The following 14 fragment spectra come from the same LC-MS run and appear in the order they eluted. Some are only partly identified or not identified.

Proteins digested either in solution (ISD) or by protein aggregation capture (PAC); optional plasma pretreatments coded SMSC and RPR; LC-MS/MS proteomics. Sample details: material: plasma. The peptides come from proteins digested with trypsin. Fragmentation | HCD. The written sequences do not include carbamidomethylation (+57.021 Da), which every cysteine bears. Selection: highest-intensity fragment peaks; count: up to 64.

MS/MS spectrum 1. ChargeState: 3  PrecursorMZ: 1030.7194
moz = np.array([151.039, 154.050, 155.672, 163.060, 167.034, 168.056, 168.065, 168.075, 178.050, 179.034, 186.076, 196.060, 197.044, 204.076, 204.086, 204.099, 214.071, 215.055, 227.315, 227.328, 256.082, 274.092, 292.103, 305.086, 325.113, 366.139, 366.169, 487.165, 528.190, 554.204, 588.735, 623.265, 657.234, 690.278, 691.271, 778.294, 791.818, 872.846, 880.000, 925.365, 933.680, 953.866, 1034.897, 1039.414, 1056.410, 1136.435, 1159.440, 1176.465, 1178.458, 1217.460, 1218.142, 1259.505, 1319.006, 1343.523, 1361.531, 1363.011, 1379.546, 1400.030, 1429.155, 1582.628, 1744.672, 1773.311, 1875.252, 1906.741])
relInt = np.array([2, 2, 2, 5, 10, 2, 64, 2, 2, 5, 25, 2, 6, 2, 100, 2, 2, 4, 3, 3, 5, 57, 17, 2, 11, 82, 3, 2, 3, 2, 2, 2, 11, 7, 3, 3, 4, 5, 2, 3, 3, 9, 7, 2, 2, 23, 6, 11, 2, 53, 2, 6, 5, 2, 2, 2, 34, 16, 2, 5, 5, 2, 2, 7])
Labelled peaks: {"oxonium HexNAc-2H2O": 168.065, "oxonium HexNAc-H2O": 186.076, "oxonium HexNAc": 204.086, "oxonium NeuAc-H2O": 274.092, "oxonium NeuAc": 292.103, "oxonium HexHexNAc": 366.139, "oxonium Hex2HexNAc": 528.190, "y4": 554.204, "Y0²⁺": 588.735, "b5": 623.265, "oxonium HexHexNAcNeuAc": 657.234, "Y1²⁺": 690.278, "y5": 691.271, "y6": 778.294, "Y2²⁺": 791.818, "Y3²⁺": 872.846, "y7": 925.365, "Y4²⁺": 953.866, "Y5²⁺": 1034.897, "y8": 1039.414, "Y0": 1176.465, "Y1": 1379.546, "Y2": 1582.628, "Y3": 1744.672, "Y4": 1906.741}
Candidates, best first:
1) HN[Glycan:HexNAc4Hex5NeuAc1]FSHCCSK: fairly confident, 90%
Molecular formula: C120H188N22O68S2 | Calculated mass: 3089.1371 Da | Explained intensity: 69% | Cleavages seen: 5 of 8 | Order not fixed by the main ion series: C6-K9

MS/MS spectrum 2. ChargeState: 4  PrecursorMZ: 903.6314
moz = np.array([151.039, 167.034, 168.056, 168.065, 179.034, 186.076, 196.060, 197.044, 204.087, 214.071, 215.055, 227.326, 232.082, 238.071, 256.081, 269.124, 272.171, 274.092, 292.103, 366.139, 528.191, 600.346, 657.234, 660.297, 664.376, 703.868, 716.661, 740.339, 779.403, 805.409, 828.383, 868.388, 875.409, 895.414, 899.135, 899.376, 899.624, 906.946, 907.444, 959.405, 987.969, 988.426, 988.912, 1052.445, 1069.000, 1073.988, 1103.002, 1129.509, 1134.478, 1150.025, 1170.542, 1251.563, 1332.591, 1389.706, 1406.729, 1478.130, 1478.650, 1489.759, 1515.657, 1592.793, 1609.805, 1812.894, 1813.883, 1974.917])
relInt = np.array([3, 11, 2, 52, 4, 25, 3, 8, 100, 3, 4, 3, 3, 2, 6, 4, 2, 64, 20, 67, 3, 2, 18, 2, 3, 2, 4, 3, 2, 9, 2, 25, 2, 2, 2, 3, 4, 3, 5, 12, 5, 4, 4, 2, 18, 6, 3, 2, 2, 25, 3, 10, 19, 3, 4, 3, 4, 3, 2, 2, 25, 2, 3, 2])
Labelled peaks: {"oxonium HexNAc-2H2O": 168.065, "oxonium HexNAc-H2O": 186.076, "oxonium HexNAc": 204.087, "y2": 272.171, "oxonium NeuAc-H2O": 274.092, "oxonium NeuAc": 292.103, "oxonium HexHexNAc": 366.139, "oxonium Hex2HexNAc": 528.191, "oxonium HexHexNAcNeuAc": 657.234, "y5": 664.376, "Y0²⁺": 703.868, "y6": 779.403, "Y1²⁺": 805.409, "Y2²⁺": 906.946, "Y2²⁺+i": 907.444, "Y3²⁺": 987.969, "Y4²⁺": 1069.000, "Y5²⁺": 1150.025, "Y0": 1406.729, "Y1": 1609.805, "Y2": 1812.894, "Y2+i": 1813.883, "Y3": 1974.917}
Candidates, best first:
1) GLN[Glycan:HexNAc4Hex5NeuAc2]LTEDTYKPR: fairly confident, 90%
Molecular formula: C145H235N23O82 | Calculated mass: 3610.4926 Da | Explained intensity: 71% | Cleavages seen: 3 of 11 | Order not fixed by the main ion series: G1-E6, T8-K10, P11-R12

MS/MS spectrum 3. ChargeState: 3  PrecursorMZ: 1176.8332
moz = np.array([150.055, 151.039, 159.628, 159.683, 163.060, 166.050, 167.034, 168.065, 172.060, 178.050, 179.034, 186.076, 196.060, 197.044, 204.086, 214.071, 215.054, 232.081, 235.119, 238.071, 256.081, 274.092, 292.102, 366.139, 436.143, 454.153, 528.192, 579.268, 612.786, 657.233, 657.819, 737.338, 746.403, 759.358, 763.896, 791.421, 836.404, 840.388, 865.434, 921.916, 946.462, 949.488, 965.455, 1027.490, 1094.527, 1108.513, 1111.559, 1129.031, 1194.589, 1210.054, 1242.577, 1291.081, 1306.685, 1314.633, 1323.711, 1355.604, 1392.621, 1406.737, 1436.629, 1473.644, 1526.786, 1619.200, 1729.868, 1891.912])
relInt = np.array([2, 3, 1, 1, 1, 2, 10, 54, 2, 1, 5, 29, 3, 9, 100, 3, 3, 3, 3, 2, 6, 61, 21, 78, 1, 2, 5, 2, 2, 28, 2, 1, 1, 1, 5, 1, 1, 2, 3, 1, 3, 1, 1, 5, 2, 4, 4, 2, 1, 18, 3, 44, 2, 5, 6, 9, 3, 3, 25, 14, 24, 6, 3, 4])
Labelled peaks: {"oxonium HexNAc-2H2O": 168.065, "oxonium HexNAc-H2O": 186.076, "oxonium HexNAc": 204.086, "PH internal": 235.119, "oxonium NeuAc-H2O": 274.092, "oxonium NeuAc": 292.102, "oxonium HexHexNAc": 366.139, "oxonium Hex2HexNAc": 528.192, "PHMNV internal": 579.268, "oxonium HexHexNAcNeuAc": 657.233, "y7": 746.403, "Y1²⁺": 763.896, "b7": 791.421, "Y2²⁺": 865.434, "Y3²⁺": 946.462, "b9": 949.488, "Y4²⁺": 1027.490, "y10-NH3": 1094.527, "Y5²⁺": 1108.513, "y10": 1111.559, "Y0": 1323.711, "Y1": 1526.786, "Y2": 1729.868, "Y3": 1891.912}
Candidates, best first:
1) LVPHMN[Glycan:HexNAc4Hex5NeuAc2]VSAVEK: fairly confident, 90%
Molecular formula: C142H234N22O78S | Calculated mass: 3527.4741 Da | Explained intensity: 68% | Cleavages seen: 4 of 11 | Order not fixed by the main ion series: L1-V2, P3-M5, N6-V7, S8-A9, V10-K12

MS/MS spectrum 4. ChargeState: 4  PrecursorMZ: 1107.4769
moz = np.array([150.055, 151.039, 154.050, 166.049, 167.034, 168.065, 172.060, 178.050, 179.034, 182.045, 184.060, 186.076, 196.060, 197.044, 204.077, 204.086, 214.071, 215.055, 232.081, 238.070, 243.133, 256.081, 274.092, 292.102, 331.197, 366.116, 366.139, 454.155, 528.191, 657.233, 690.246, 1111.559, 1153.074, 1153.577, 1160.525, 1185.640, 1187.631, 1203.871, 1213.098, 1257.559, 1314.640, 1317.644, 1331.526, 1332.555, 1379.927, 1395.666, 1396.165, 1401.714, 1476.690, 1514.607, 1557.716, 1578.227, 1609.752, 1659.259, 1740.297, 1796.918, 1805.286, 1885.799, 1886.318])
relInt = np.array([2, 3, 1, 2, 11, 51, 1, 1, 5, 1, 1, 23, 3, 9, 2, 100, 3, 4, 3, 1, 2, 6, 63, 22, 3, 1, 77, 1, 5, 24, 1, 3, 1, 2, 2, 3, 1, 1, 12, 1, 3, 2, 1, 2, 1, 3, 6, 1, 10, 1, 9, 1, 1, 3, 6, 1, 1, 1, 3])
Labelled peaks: {"oxonium HexNAc-2H2O": 168.065, "oxonium HexNAc-H2O": 186.076, "oxonium HexNAc": 204.086, "b2": 243.133, "oxonium NeuAc-H2O": 274.092, "oxonium NeuAc": 292.102, "y3": 331.197, "oxonium HexHexNAc": 366.139, "oxonium Hex2HexNAc": 528.191, "oxonium HexHexNAcNeuAc": 657.233, "Y0²⁺": 1111.559, "y10": 1185.640, "Y1²⁺": 1213.098, "Y2²⁺": 1314.640, "Y3²⁺": 1395.666, "Y3²⁺+i": 1396.165, "y12": 1401.714, "Y4²⁺": 1476.690, "Y5²⁺": 1557.716}
Candidates, best first:
1) LETTVN[Glycan:HexNAc4Hex5NeuAc2]YTDSQRPICLPSK: fairly confident, 90%
Molecular formula: C179H292N32O94S | Calculated mass: 4425.8773 Da | Explained intensity: 81% | Cleavages seen: 4 of 18 | Order not fixed by the main ion series: L1-E2, T3-Y7, T8-D9, S10-L16, P17-K19

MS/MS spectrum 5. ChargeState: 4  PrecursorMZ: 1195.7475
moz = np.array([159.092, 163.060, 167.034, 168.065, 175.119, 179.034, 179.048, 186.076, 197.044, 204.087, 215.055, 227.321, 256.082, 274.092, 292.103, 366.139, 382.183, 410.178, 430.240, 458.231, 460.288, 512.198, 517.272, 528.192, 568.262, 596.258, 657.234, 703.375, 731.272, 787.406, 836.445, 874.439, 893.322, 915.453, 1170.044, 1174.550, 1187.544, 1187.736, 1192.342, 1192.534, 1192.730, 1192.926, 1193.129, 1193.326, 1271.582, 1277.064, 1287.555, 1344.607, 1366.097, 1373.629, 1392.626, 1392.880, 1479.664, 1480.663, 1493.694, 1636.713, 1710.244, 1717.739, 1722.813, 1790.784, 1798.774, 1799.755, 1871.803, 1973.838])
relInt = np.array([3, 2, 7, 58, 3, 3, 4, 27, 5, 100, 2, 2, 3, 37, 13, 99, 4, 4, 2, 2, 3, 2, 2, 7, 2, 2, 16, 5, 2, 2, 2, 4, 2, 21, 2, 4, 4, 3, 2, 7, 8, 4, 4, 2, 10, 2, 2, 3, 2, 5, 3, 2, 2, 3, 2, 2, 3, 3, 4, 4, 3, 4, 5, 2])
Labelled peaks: {"oxonium HexNAc-2H2O": 168.065, "y1": 175.119, "oxonium HexNAc-H2O": 186.076, "oxonium HexNAc": 204.087, "oxonium NeuAc-H2O": 274.092, "oxonium NeuAc": 292.103, "oxonium HexHexNAc": 366.139, "y8²⁺": 458.231, "y4": 460.288, "oxonium Hex2HexNAc": 528.192, "oxonium HexHexNAcNeuAc": 657.234, "y6": 703.375, "y8": 915.453, "Y0²⁺": 1170.044, "y10": 1174.550, "Y1²⁺": 1271.582, "y12": 1392.626, "y13": 1479.664, "y13+i": 1480.663, "b15": 1636.713}
Candidates, best first:
1) GLTFQQNASSMCVPDQDTAIR with an N-glycan of about 2441 Da, composition not settled: fairly confident, 90%

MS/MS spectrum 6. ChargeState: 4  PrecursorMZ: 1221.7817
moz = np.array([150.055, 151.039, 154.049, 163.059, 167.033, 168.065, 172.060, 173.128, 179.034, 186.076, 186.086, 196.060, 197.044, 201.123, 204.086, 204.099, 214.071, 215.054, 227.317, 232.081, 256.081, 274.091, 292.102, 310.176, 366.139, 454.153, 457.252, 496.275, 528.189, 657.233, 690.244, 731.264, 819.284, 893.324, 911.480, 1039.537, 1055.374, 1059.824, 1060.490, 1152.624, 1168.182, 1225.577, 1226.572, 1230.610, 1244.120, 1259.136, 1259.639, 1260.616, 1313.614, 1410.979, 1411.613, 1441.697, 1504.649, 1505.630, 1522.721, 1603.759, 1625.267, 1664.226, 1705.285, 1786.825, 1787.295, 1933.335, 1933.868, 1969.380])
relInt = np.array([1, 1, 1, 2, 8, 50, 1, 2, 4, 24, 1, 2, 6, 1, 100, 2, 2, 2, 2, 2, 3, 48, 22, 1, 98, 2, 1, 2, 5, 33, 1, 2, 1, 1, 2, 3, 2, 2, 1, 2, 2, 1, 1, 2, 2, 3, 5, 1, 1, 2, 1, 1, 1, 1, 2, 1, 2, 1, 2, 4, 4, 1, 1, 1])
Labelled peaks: {"oxonium HexNAc-2H2O": 168.065, "a2": 173.128, "oxonium HexNAc-H2O": 186.076, "QG internal": 186.086, "b2": 201.123, "oxonium HexNAc": 204.086, "oxonium NeuAc-H2O": 274.091, "oxonium NeuAc": 292.102, "y2": 310.176, "oxonium HexHexNAc": 366.139, "y4": 496.275, "oxonium Hex2HexNAc": 528.189, "oxonium HexHexNAcNeuAc": 657.233, "y9": 911.480, "y10": 1039.537, "y11": 1152.624, "Y1²⁺": 1259.136, "Y1²⁺+i": 1259.639, "Y3²⁺": 1441.697, "Y4²⁺": 1522.721, "Y5²⁺": 1603.759}
Candidates, best first:
1) VTQVYAEN[Glycan:HexNAc5Hex6NeuAc2]GTVLQGSTVASVYK: fairly confident, 90%
Molecular formula: C200H323N33O106 | Calculated mass: 4883.0899 Da | Explained intensity: 82% | Cleavages seen: 6 of 21 | Order not fixed by the main ion series: V1-T2, Q3-V11, G14-A18, S19-V20, Y21-K22

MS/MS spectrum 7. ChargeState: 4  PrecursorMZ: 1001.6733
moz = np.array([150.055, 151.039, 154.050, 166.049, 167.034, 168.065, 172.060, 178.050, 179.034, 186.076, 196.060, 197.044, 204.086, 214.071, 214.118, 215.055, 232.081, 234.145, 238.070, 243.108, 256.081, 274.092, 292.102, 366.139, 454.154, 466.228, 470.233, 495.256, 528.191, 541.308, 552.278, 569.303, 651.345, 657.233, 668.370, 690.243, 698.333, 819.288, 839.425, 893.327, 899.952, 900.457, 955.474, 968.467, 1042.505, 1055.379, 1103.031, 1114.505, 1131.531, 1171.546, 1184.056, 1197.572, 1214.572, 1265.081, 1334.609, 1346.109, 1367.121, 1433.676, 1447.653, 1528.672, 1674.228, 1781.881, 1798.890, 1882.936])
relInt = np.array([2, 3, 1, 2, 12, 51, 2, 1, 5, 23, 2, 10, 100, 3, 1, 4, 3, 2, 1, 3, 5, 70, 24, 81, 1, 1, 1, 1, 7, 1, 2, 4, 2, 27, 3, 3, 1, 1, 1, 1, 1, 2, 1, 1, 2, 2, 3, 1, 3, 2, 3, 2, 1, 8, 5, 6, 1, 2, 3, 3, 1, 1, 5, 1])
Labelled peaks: {"oxonium HexNAc-2H2O": 168.065, "oxonium HexNAc-H2O": 186.076, "oxonium HexNAc": 204.086, "b2": 214.118, "y2": 234.145, "NQ internal": 243.108, "oxonium NeuAc-H2O": 274.092, "oxonium NeuAc": 292.102, "oxonium HexHexNAc": 366.139, "NQNL internal": 470.233, "y4": 495.256, "oxonium Hex2HexNAc": 528.191, "a5": 541.308, "b5-NH3": 552.278, "b5": 569.303, "b6-NH3": 651.345, "oxonium HexHexNAcNeuAc": 657.233, "b6": 668.370, "y8": 839.425, "Y0²⁺": 899.952, "Y0²⁺+i": 900.457, "y9": 968.467, "Y2²⁺": 1103.031, "y10-NH3": 1114.505, "y10": 1131.531, "Y3²⁺": 1184.056, "Y4²⁺": 1265.081, "Y5²⁺": 1346.109, "Y0": 1798.890}
Candidates, best first:
1) VNQNLVYESGSLN[Glycan:HexNAc4Hex5NeuAc2]FSK: fairly confident, 90%
Molecular formula: C163H259N27O88 | Calculated mass: 4002.6622 Da | Explained intensity: 82% | Cleavages seen: 7 of 15 | Order not fixed by the main ion series: V1-N2, Q3-L5, S9-L12, N13-F14, S15-K16

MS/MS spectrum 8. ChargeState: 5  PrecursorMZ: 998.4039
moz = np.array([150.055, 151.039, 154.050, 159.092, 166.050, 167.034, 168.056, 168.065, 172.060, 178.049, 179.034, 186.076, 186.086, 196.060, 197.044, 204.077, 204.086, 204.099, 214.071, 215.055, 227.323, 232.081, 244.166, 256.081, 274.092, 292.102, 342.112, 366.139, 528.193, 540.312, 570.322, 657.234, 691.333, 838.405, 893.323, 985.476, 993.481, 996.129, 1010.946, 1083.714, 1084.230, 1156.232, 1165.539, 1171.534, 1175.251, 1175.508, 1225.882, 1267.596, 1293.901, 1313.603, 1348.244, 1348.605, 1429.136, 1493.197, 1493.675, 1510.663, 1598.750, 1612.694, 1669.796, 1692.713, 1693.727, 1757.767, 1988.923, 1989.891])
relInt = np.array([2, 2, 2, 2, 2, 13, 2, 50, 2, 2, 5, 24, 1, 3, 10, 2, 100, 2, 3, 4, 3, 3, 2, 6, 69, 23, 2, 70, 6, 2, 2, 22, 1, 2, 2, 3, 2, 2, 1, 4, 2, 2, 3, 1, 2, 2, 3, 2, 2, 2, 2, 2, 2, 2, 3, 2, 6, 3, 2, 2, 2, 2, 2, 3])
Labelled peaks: {"oxonium HexNAc-2H2O": 168.065, "oxonium HexNAc-H2O": 186.076, "QG internal": 186.086, "oxonium HexNAc": 204.086, "oxonium NeuAc-H2O": 274.092, "oxonium NeuAc": 292.102, "oxonium HexHexNAc": 366.139, "oxonium Hex2HexNAc": 528.193, "oxonium HexHexNAcNeuAc": 657.234, "y6": 691.333, "y7": 838.405, "y8": 985.476, "Y1²⁺": 1165.539, "Y4²⁺": 1429.136, "y15": 1598.750, "y16": 1669.796}
Candidates, best first:
1) EN[Glycan:HexNAc5Hex6NeuAc3]LTAPGSDSAVFFEQGTTR: fairly confident, 90%
Molecular formula: C200H315N33O113 | Calculated mass: 4986.9917 Da | Explained intensity: 75% | Cleavages seen: 5 of 19 | Order not fixed by the main ion series: E1-T4, P6-V12, E15-R20

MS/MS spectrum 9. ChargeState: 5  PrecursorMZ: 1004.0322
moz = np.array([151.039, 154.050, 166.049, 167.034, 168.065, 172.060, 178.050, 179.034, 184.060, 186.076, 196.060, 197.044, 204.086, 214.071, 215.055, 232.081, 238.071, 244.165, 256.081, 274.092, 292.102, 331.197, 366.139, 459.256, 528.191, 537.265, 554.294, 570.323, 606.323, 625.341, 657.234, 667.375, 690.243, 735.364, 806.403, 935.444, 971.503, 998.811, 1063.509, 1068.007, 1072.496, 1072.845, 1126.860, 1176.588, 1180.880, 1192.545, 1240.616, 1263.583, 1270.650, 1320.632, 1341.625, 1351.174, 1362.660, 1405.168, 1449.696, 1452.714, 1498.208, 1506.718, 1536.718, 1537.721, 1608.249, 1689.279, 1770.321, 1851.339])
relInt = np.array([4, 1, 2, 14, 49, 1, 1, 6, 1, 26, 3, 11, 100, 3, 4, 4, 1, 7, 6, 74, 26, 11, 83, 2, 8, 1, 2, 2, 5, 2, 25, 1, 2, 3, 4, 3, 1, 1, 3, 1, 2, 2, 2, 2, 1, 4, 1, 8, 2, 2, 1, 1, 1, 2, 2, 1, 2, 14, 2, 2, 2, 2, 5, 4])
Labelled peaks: {"oxonium HexNAc-2H2O": 168.065, "oxonium HexNAc-H2O": 186.076, "oxonium HexNAc": 204.086, "y2": 244.165, "oxonium NeuAc-H2O": 274.092, "oxonium NeuAc": 292.102, "y3": 331.197, "oxonium HexHexNAc": 366.139, "y4": 459.256, "oxonium Hex2HexNAc": 528.191, "b5-NH3": 537.265, "b5": 554.294, "y5": 606.323, "oxonium HexHexNAcNeuAc": 657.234, "b6": 667.375, "y6": 735.364, "y7": 806.403, "y8": 935.444, "y9": 1063.509, "y10": 1192.545, "y11": 1263.583, "y12": 1362.660, "Y0²⁺": 1405.168, "y13": 1449.696, "Y1²⁺": 1506.718, "y14": 1536.718, "y14+i": 1537.721, "Y2²⁺": 1608.249, "Y3²⁺": 1689.279, "Y4²⁺": 1770.321, "Y5²⁺": 1851.339}
Candidates, best first:
1) LPTQN[Glycan:HexNAc4Hex5NeuAc2]ITFQTESSVAEQEAEFQSPK isolated at M+2: fairly confident, 90%
Molecular formula: C206H325N37O106 | Calculated mass: 5013.1178 Da | Explained intensity: 84% | Cleavages seen: 15 of 24 | Order not fixed by the main ion series: L1-N5, T7-E11, P24-K25

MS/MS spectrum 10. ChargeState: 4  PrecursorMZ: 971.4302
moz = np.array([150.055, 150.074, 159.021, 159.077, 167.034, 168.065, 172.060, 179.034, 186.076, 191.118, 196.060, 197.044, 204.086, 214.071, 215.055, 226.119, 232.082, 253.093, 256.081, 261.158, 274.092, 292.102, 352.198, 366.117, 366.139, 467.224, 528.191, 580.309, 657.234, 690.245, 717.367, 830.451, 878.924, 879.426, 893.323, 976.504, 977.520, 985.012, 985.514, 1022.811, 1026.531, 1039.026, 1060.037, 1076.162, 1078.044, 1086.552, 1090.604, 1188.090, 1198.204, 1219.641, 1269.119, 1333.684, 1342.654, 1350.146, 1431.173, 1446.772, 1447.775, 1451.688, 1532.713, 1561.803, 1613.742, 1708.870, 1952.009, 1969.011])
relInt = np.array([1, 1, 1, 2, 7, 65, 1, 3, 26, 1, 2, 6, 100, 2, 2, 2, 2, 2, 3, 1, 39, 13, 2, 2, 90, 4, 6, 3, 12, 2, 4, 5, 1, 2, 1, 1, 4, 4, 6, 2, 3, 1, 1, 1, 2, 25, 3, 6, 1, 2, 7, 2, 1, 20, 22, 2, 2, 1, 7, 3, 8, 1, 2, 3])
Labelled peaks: {"oxonium HexNAc-2H2O": 168.065, "oxonium HexNAc-H2O": 186.076, "oxonium HexNAc": 204.086, "HD internal": 253.093, "y2": 261.158, "oxonium NeuAc-H2O": 274.092, "oxonium NeuAc": 292.102, "b3": 352.198, "oxonium HexHexNAc": 366.139, "b4": 467.224, "oxonium Hex2HexNAc": 528.191, "b5": 580.309, "oxonium HexHexNAcNeuAc": 657.234, "b6": 717.367, "b7": 830.451, "y7": 879.426, "b8": 977.520, "Y0²⁺": 985.012, "Y0²⁺+i": 985.514, "Y1²⁺": 1086.552, "b9": 1090.604, "Y2²⁺": 1188.090, "b10": 1219.641, "Y3²⁺": 1269.119, "b11": 1333.684, "Y4²⁺": 1350.146, "Y5²⁺": 1431.173, "b12": 1446.772, "b12+i": 1447.775, "b13": 1561.803, "b14": 1708.870, "Y0": 1969.011}
Candidates, best first:
1) TIHDLHLFIENIDFN[Glycan:HexNAc4Hex5NeuAc1]K: fairly confident, 90%
Molecular formula: C164H256N28O79 | Calculated mass: 3881.6875 Da | Explained intensity: 86% | Cleavages seen: 12 of 15 | Order not fixed by the main ion series: T1-H3, N15-K16

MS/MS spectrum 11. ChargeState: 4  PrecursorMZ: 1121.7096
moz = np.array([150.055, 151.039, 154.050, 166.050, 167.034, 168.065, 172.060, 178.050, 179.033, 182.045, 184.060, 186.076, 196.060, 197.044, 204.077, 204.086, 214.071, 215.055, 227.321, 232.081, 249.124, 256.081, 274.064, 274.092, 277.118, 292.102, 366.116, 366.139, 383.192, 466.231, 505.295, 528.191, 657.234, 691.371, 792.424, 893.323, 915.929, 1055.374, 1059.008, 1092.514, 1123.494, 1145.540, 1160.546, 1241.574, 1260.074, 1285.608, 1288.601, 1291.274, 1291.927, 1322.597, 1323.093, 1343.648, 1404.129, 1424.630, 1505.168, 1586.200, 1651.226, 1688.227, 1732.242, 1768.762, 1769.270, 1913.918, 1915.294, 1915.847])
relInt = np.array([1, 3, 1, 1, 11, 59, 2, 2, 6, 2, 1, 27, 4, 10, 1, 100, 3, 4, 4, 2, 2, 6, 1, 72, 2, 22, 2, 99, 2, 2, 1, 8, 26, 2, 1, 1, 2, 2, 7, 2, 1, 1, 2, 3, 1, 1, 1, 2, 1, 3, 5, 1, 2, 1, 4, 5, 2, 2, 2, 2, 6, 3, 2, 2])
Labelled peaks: {"oxonium HexNAc-2H2O": 168.065, "oxonium HexNAc-H2O": 186.076, "oxonium HexNAc": 204.086, "a2": 249.124, "oxonium NeuAc-H2O": 274.092, "b2": 277.118, "oxonium NeuAc": 292.102, "oxonium HexHexNAc": 366.139, "y5": 505.295, "oxonium Hex2HexNAc": 528.191, "oxonium HexHexNAcNeuAc": 657.234, "y6": 691.371, "y7": 792.424, "Y1²⁺": 1059.008, "Y2²⁺": 1160.546, "Y3²⁺": 1241.574, "Y4²⁺": 1322.597, "Y4²⁺+i": 1323.093, "Y0": 1913.918}
Candidates, best first:
1) FEVDSPVYN[Glycan:HexNAc5Hex6NeuAc2]ATWSASLK: fairly confident, 90%
Molecular formula: C186H287N27O99 | Calculated mass: 4482.8253 Da | Explained intensity: 79% | Cleavages seen: 4 of 16 | Order not fixed by the main ion series: F1-E2, V3-A10, S13-K17

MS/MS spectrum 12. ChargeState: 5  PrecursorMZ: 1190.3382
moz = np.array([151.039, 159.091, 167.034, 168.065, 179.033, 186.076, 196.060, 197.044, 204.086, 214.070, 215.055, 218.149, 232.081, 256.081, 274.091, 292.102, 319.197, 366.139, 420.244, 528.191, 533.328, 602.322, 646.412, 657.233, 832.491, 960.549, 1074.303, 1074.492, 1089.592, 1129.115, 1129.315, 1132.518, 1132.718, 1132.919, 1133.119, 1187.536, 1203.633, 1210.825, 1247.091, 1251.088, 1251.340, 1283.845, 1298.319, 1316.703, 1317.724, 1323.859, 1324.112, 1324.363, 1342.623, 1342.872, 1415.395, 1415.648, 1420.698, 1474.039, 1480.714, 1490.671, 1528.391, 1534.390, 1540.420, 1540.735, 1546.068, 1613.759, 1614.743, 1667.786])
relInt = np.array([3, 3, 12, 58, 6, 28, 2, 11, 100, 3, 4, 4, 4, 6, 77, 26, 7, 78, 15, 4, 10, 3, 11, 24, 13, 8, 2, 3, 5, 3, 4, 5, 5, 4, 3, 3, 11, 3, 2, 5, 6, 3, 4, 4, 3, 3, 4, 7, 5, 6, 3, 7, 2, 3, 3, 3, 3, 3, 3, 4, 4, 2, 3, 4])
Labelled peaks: none
Candidates, best first: unidentified

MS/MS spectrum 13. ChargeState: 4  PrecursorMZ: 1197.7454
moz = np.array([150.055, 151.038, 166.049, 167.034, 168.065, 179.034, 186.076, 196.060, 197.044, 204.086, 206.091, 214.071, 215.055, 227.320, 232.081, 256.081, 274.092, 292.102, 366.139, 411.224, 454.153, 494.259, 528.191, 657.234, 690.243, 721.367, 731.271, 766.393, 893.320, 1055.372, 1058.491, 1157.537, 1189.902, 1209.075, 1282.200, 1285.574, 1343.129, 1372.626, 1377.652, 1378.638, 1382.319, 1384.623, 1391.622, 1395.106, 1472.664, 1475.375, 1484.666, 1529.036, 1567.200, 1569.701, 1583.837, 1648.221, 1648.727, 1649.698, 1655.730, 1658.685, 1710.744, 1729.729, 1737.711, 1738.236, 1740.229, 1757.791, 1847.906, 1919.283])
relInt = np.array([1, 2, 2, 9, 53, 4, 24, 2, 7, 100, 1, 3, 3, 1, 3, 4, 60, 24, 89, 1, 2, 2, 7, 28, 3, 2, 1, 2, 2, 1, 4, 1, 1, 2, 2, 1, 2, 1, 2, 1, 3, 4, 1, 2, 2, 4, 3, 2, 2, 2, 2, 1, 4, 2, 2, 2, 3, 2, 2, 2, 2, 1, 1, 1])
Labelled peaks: none
Candidates, best first: no peptide assigned

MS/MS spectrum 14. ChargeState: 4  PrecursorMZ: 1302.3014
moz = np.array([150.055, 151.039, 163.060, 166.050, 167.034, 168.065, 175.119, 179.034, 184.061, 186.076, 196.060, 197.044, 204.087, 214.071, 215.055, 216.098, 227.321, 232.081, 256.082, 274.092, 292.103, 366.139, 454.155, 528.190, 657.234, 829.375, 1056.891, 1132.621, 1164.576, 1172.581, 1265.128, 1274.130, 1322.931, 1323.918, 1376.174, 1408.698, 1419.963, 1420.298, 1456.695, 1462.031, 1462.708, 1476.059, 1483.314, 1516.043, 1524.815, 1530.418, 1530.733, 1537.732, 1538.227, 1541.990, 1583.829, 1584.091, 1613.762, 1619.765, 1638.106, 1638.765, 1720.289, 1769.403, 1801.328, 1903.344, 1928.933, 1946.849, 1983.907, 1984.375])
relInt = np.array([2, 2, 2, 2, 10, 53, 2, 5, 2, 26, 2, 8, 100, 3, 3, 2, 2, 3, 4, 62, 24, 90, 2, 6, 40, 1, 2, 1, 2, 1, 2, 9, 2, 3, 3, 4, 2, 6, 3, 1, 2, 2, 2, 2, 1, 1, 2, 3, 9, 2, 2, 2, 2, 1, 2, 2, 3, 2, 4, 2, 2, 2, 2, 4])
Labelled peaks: none
Candidates, best first: no reliable match